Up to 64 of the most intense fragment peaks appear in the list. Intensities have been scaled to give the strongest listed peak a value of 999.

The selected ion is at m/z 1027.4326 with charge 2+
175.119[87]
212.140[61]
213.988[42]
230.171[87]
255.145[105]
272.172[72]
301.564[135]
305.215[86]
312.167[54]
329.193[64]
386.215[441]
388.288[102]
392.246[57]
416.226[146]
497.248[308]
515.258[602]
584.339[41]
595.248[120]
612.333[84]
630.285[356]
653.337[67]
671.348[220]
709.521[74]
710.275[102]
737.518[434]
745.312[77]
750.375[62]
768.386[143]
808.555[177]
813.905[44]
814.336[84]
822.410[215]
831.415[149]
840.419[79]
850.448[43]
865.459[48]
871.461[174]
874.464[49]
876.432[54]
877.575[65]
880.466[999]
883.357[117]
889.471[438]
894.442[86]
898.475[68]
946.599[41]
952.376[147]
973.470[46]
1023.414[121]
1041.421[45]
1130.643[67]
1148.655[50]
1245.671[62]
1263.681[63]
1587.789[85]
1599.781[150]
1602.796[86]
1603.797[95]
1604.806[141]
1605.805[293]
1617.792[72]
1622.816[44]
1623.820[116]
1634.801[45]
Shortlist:
1) [TMTpro]-K[TMTpro]AS[Phospho]S[Phospho]S[Phospho]DDEGGPR (prob. 99%)
Modified residues: a TMTpro tag on the N-terminus, a TMTpro tag on K1, phosphorylation on S3, phosphorylation on S4 and phosphorylation on S5
Elemental formula: C62[13C]14H129N18[15N]4O37P3
Intensity explained: 35%
Source protein: A-kinase anchor protein 12 (Akap12, Q9WTQ5)
Protein positions: 680-691
Species: Mus musculus
Observed mass: 2052.851 Da
Order not fixed by the main ion series: none
Marked peaks:
m/z 175.119: y1
m/z 255.145: y2-NH3
m/z 272.172: y2
m/z 305.215: cleaved tag
m/z 312.167: y3-NH3
m/z 329.193: y3
m/z 386.215: y4
m/z 497.248: y5-H2O
m/z 515.258: y5
m/z 630.285: y6
m/z 709.521: a1
m/z 737.518: b1
m/z 745.312: y7
m/z 808.555: b2
m/z 814.336: y8-H3PO4
m/z 877.575: b3-H3PO4

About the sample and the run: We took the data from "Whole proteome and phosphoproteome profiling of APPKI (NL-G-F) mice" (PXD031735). The sample comes from Mus musculus. The sample: material: brain. Cleavage enzyme: trypsin. Instrument: Q Exactive HF (fragmentation by HCD).